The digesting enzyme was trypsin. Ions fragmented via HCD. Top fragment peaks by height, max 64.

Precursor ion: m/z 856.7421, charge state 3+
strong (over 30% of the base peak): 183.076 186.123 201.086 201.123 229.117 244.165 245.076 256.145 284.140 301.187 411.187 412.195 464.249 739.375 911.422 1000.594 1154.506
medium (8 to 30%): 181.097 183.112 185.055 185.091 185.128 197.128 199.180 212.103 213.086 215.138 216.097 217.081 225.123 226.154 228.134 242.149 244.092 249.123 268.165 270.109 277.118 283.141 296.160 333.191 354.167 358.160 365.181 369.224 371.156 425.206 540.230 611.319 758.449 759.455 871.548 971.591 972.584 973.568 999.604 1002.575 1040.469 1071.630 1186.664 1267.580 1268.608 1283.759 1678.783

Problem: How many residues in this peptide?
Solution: Number of residues: 23.

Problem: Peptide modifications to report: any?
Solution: No modifications to list.

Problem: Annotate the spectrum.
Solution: 244.165 = y2 | 301.187 = y3 | 464.249 = y4 | 611.319 = y5 | 739.375 = y7 | 911.422 = y9 | 1040.469 = y10 | 1154.506 = y11 | 1267.580 = y12 | 1678.783 = y15 | 201.086 = b2 | 226.154 = y2-H2O | 183.076 = b2-H2O | 296.160 = b3-H2O | 411.187 = b4-H2O | 540.230 = b5-H2O | 244.092 = int(DGA) | 333.191 = int(FGK) | 358.160 = int(LDE) | 412.195 = int(PWQ)

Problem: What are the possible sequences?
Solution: EALDEFGKPWQLNEGDGAFYGPK (confident, 99%)

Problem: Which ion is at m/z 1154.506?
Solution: m/z 1154.506 is due to y11, that is, the last 11 residues (NEGDGAFYGPK), charge 1+.

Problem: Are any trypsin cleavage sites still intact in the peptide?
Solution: None.

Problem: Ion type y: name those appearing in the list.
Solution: y2, y3, y4, y5, y7, y9, y10, y11, y12 and y15.